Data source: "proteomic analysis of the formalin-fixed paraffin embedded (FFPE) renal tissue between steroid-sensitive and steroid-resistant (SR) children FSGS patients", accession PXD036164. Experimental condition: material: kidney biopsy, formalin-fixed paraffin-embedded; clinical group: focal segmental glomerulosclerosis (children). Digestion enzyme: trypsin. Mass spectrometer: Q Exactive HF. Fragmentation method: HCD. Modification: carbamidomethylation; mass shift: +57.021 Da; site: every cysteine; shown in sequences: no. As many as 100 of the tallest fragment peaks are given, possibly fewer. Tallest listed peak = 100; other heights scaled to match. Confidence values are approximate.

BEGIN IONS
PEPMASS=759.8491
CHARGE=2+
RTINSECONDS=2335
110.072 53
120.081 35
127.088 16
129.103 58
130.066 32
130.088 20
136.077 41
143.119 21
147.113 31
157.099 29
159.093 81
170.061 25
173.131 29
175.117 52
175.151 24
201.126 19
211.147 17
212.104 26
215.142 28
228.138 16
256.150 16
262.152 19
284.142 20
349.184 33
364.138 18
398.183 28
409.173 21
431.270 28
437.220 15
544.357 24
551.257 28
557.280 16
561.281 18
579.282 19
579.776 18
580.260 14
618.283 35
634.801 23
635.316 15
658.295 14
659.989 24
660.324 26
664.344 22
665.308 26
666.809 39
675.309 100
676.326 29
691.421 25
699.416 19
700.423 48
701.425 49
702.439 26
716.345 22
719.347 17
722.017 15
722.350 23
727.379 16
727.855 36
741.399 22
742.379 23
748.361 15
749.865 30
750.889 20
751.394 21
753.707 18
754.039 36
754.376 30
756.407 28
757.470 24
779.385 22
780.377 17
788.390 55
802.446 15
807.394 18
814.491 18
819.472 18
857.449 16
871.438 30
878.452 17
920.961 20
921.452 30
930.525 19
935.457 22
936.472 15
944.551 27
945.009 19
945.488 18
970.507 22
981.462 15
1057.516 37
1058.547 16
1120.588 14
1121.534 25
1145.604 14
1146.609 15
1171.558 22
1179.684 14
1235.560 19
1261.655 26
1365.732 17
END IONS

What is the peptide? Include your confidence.
WPNWM(ox)IGGPDSSR, high

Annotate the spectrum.
175.117 (y1), 262.152 (y2), 349.184 (y3), 618.283 (y6), 675.309 (y7), 788.390 (y8), 1235.560 (y11), 666.809 (y12²⁺), 284.142 (b2), 398.183 (b3), 1057.516 (y10-CH4SO), 1171.558 (y11-CH4SO), 658.295 (y12-NH3²⁺), 256.150 (a2), 212.104 (int. GGP), 159.093 (Imm-W)